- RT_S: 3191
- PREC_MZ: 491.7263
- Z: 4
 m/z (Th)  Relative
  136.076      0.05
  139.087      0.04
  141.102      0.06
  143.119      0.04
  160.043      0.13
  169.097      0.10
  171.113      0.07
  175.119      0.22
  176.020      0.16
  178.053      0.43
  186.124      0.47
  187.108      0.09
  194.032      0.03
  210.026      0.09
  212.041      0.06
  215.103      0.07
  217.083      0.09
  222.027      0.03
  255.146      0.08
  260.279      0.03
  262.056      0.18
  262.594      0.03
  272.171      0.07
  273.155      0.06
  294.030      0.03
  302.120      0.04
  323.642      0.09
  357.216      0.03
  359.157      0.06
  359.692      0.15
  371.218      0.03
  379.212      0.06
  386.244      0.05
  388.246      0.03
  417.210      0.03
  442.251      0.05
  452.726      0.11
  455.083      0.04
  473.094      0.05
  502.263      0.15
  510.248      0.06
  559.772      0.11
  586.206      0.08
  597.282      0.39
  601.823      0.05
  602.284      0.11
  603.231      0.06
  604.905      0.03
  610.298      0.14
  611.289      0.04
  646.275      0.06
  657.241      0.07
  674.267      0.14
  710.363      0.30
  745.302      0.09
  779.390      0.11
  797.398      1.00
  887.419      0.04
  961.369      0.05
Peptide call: C(cam)GDRNAATDVADVC(cam)AGRR
Probability: 0.99
Modified residues: carbamidomethylation on C1 and carbamidomethylation on C14; Chemical formula: C74H126N30O29S2; Calculated mass: 1962.8748 Da; Share of listed intensity explained: 28%; Cleavages seen: 10 of 17; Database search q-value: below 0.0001
Annotation: 175.119 is y1; 502.263 is y9^2; 359.692 is y6^2; 610.298 is y11^2; 674.267 is b6; 452.726 is y8^2; 559.772 is y10^2; 602.284 is y5-17; 745.302 is b7; 586.206 is b5-17; 657.241 is b6-17; 646.275 is a6; 603.231 is b5; 359.157 is internal AATD; 961.369 is b9; 442.251 is y4-17; 887.419 is y8-17; 302.120 is b5^2; 371.218 is y3-17; 417.210 is y7^2; 388.246 is y3
Looks chimeric with: GKSLSMGFR (2+), giving 186.124 is b2; 273.155 is b3; 379.212 is y3; 386.244 is b4; 510.248 is y4; 597.282 is y5; 710.363 is y6; 797.398 is y7

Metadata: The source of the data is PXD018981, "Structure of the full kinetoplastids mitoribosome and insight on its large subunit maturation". Species listed for the study: Leishmania tarentolae and Trypanosoma cruzi cruzi. For digestion, trypsin was used. MS/MS on Q Exactive, fragmentation by HCD.